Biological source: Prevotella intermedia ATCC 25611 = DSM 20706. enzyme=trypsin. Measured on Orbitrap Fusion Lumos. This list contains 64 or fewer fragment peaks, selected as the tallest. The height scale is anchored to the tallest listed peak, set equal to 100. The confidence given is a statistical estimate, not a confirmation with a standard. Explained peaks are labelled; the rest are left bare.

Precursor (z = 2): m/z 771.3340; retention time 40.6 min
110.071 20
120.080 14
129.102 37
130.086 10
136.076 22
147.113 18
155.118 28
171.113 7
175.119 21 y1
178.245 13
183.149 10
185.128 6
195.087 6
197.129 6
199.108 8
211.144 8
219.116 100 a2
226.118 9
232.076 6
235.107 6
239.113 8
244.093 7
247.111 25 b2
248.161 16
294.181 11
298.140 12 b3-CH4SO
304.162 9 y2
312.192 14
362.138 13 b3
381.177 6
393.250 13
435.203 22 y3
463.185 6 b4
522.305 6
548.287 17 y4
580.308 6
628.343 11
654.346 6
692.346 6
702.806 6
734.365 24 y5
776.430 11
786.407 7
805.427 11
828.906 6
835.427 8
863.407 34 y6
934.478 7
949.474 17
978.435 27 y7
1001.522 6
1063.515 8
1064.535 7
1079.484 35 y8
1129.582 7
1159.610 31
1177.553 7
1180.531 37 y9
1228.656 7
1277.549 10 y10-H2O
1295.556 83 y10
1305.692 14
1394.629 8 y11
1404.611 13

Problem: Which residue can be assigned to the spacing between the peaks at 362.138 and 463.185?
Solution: A residue mass of 101.048, that of threonine (T), matches the observed gap of 101.047.

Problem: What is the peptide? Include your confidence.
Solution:
1. M[Oxidation]VDTTDEWIMER: almost certain, 99%

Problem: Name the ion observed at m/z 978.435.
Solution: The identity of the m/z 978.435 peak is y7: the last 7 residues (DEWIMER), charge 1+.

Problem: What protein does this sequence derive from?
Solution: Beta-ketoacyl-[acyl-carrier-protein] synthase III (fabH, A0A2A6EH02), residues 28 to 39.